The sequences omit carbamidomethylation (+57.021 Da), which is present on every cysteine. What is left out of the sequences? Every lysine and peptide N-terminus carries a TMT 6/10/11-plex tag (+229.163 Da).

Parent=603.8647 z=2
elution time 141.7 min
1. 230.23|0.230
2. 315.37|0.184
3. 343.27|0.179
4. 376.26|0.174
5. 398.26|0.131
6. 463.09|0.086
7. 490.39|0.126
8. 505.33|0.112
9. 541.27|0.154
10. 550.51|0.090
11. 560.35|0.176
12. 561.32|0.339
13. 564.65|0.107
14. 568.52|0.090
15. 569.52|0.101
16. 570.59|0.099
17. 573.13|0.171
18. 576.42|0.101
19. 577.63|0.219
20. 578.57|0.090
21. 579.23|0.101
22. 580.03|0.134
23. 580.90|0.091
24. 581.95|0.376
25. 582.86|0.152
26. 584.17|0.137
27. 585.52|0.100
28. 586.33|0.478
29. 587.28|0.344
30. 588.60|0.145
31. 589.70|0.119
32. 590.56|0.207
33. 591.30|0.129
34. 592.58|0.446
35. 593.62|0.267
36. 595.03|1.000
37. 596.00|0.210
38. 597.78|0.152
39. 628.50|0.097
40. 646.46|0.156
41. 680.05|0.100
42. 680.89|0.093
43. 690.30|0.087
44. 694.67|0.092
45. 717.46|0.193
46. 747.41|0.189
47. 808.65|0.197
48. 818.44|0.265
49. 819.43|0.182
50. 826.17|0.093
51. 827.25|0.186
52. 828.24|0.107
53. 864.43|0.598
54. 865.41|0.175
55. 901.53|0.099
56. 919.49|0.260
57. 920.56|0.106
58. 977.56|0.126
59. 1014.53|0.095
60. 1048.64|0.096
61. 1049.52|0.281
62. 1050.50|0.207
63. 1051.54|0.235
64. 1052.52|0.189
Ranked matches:
1. IFAWATLR	confident, 99%
Modified residues: only the fixed ones | Elemental formula: C56[13C]4H92N13[15N]O12 | Calculated monoisotopic mass: 1205.7124 Da | Error: +2.1 ppm | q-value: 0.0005 | From protein: Glycerol-3-phosphate acyltransferase 4 (GPAT4, Q86UL3) | Residues: 53-60 | Observed mass: 1205.715 Da
Fragment matches:
1. 230.23|0.230 none
2. 315.37|0.184 none
3. 343.27|0.179 b1
4. 376.26|0.174 none
5. 398.26|0.131 none
6. 463.09|0.086 none
7. 490.39|0.126 b2
8. 505.33|0.112 none
9. 541.27|0.154 none
10. 550.51|0.090 none
11. 560.35|0.176 none
12. 561.32|0.339 b3
13. 564.65|0.107 none
14. 568.52|0.090 none
15. 569.52|0.101 none
16. 570.59|0.099 none
17. 573.13|0.171 none
18. 576.42|0.101 none
19. 577.63|0.219 none
20. 578.57|0.090 none
21. 579.23|0.101 none
22. 580.03|0.134 none
23. 580.90|0.091 none
24. 581.95|0.376 none
25. 582.86|0.152 none
26. 584.17|0.137 none
27. 585.52|0.100 none
28. 586.33|0.478 none
29. 587.28|0.344 none
30. 588.60|0.145 none
31. 589.70|0.119 none
32. 590.56|0.207 none
33. 591.30|0.129 none
34. 592.58|0.446 none
35. 593.62|0.267 none
36. 595.03|1.000 p-H2O++
37. 596.00|0.210 none
38. 597.78|0.152 none
39. 628.50|0.097 none
40. 646.46|0.156 y5
41. 680.05|0.100 none
42. 680.89|0.093 none
43. 690.30|0.087 none
44. 694.67|0.092 none
45. 717.46|0.193 y6
46. 747.41|0.189 b4
47. 808.65|0.197 none
48. 818.44|0.265 b5
49. 819.43|0.182 none
50. 826.17|0.093 none
51. 827.25|0.186 none
52. 828.24|0.107 none
53. 864.43|0.598 y7
54. 865.41|0.175 y7 iso1
55. 901.53|0.099 b6-H2O
56. 919.49|0.260 b6
57. 920.56|0.106 b6 iso1
58. 977.56|0.126 none
59. 1014.53|0.095 b7-H2O
60. 1048.64|0.096 none
61. 1049.52|0.281 none
62. 1050.50|0.207 none
63. 1051.54|0.235 none
64. 1052.52|0.189 none

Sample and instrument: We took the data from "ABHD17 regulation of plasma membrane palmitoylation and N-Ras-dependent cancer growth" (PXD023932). Taxonomy: Homo sapiens. The sample: strain: OCI-AML3; material: cells. The proteins were cleaved with trypsin. Ions fragmented via CID. Fragment m/z values are accurate only to about 0.5.